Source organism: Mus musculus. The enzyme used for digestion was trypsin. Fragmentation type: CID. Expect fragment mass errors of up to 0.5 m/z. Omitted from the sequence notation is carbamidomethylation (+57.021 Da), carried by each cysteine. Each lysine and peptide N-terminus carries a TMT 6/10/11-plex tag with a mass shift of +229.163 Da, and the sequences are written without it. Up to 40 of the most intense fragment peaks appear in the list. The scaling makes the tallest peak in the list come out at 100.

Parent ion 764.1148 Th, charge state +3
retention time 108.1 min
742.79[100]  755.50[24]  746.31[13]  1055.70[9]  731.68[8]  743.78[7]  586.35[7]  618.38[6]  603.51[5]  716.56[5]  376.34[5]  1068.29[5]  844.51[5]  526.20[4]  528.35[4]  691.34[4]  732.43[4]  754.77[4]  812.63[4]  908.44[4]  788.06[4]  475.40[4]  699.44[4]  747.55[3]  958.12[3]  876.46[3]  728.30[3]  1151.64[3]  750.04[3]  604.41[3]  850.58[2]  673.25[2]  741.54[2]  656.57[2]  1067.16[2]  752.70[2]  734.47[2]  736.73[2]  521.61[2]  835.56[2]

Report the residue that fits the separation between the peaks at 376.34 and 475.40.
The distance between the peaks is 99.06, which fits the residue mass of valine (V), 99.07.

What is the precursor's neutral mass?
M = (m/z − 1.00728) × 3 = 2289.323 Da.

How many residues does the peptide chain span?
Residues: 14.

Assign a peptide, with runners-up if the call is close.
1) TKM(ox)PSSEPELIQVK (99%)

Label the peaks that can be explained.
1055.70 = y7+, 731.68 = b9++, 618.38 = b7++, 603.51 = y3+, 716.56 = y4+, 376.34 = y1+, 844.51 = b11++, 528.35 = y7++, 812.63 = y5-NH3+, 788.06 = b10++, 475.40 = y2+, 958.12 = b13++, 604.41 = y3+ isotope, 835.56 = b3+

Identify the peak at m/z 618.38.
The ion b7++ accounts for m/z 618.38: the first 7 residues (TKMPSSE), charge 2+.